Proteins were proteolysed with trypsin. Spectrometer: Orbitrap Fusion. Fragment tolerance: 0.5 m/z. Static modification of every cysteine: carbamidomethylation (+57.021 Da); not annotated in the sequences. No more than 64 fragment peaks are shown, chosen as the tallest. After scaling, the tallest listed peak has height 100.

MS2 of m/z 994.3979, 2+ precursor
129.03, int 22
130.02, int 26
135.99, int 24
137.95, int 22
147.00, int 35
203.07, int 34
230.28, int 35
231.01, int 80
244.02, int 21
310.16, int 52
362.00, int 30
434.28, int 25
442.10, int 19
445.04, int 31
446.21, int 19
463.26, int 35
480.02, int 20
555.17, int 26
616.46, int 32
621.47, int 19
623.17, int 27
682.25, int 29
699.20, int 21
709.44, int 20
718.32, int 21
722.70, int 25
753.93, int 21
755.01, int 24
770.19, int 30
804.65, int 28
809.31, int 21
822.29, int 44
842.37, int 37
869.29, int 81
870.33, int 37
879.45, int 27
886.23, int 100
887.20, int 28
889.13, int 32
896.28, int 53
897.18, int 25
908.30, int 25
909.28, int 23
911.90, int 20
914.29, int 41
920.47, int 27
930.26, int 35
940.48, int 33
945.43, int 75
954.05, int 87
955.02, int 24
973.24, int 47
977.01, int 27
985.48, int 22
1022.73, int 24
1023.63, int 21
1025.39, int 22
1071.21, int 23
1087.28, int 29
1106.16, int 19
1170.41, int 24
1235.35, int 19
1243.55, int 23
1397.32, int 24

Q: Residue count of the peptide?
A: 16 amino acid residues.

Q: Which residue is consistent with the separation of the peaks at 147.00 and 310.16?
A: The gap amounts to 163.16; the matching residue is tyrosine (Y) at residue mass 163.06.

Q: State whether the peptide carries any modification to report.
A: Yes. To be listed: oxidation on M7 and oxidation on M12.

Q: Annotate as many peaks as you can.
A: 147.00 is y1 | 310.16 is y2 | 555.17 is y4 | 886.23 is y7 | 973.24 is y8 | 1087.28 is y9 | 1397.32 is y11 | 699.20 is y11(2+) | 879.45 is y14(2+) | 231.01 is b2 | 362.00 is b3 | 463.26 is b4 | 129.03 is y1-H2O | 130.02 is y1-NH3 | 869.29 is y7-NH3 | 445.04 is b4-H2O | 203.07 is a2 | 985.48 is prec-H2O(2+) | 135.99 is Y immonium | 870.33 is y7-NH3 13C | 887.20 is y7 13C

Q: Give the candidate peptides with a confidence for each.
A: TEMTQYM[+15.9949]NSPSM[+15.9949]NMYK
How sure: 95%
Lower-ranked matches: TEMTQYM[+15.9949]NSPSMNM[+15.9949]YK [5%]
The doubt is over which residue is modified.

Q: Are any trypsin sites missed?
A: None were missed.

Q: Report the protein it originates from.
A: Regulatory protein zeste (apt-RB, D3DMD0, Drosophila melanogaster), residues 76 to 91; number of other genes with the same peptide: 1.

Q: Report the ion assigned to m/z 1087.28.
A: That's y9 at m/z 1087.28, in other words the last 9 residues (NSPSMNMYK), charge 1+.

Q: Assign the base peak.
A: The ion y7 gives the peak at m/z 886.23; it corresponds to the last 7 residues (PSMNMYK), charge 1+.